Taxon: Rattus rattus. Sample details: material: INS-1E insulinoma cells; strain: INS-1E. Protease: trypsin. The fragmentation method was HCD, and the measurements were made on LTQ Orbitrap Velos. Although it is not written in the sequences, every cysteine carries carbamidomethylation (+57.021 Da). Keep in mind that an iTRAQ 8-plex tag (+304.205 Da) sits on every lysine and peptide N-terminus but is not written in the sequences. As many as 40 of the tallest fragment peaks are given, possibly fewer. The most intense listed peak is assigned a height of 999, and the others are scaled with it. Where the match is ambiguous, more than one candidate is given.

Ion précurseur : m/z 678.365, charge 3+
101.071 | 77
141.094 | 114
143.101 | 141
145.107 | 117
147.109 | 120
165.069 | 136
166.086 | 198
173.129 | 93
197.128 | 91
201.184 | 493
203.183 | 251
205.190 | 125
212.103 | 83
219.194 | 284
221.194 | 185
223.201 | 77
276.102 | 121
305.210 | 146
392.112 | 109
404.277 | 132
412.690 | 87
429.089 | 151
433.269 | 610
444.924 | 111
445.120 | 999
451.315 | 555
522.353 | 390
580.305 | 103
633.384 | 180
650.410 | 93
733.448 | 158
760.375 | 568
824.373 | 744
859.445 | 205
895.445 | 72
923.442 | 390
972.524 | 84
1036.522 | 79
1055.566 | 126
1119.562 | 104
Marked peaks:
y1	451.315
y2	522.353
y3	650.410
b1	433.269
b2	580.305
b4	824.373
b5	923.442
b6	1036.522
y3-NH3	633.384
y4-CH4SO	733.448
b4-CH4SO	760.375
b5-CH4SO	859.445
b6-CH4SO	972.524
b7-H2O	1119.562
a5	895.445
int(M[Oxidation]ED)	392.112
Imm-Q	101.071
intact tag	305.210
First choice: QM[Oxidation]EDVLTVM[Oxidation]QAK - near certain
Modified residues: oxidation on M2 and oxidation on M9
Chemical formula: C72[13C]14H149N21[15N]2O28S2
Calculated monoisotopic mass: 2032.0794 Da
Backbone bonds with an ion: 8 of 11
Precursor neutral mass: 2032.073 Da
Residues whose order the peaks leave open: E3-D4, T7-M9